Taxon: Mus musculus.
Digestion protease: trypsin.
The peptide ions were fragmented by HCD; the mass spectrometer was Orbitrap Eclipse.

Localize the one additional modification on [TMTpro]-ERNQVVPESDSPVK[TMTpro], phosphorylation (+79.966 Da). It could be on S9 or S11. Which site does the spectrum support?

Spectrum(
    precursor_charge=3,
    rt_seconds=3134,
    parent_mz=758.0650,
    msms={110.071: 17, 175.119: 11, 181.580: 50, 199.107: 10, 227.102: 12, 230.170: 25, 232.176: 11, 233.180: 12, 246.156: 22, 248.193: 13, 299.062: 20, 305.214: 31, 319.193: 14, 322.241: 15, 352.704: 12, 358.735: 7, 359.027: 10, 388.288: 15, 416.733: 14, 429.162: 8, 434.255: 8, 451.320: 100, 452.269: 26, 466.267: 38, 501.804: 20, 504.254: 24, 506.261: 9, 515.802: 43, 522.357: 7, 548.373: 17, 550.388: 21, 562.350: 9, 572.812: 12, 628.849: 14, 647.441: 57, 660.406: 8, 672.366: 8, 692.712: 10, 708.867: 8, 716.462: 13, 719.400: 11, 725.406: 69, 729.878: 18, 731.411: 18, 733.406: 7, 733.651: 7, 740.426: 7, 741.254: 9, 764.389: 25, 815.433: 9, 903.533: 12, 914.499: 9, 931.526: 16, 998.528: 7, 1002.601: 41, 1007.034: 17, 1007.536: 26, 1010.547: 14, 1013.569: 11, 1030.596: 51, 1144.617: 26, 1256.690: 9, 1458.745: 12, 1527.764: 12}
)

The modification is placed on S11, which gives [TMTpro]-ERNQVVPESDS[Phospho]PVK[TMTpro]. Fits S11, not S9: b9^2 at 672.366, b10^2 at 729.878 and b10 at 1458.745.

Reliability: 99%
Peak identities:
y1	451.32
prec-98^3	725.41
y3	647.44
b6	1030.60
b6^2	515.80
a6	1002.60
b5^2	466.27
cleaved tag	305.21
y8-98	1144.62
b11-98^2	764.39
y2	550.39
b10^2	729.88
b5	931.53
b8^2	628.85
b4^2	416.73
y4-98	716.46
y8-98^2	572.81
b10	1458.75
a5	903.53
b11-98	1527.76
int PE	227.10
b3^2	352.70
b6-17	1013.57
int PE-28	199.11
b5-17	914.50
b4-17	815.43
b8	1256.69
b9^2	672.37
b1	434.26
int PESD	429.16
y4-98^2	358.74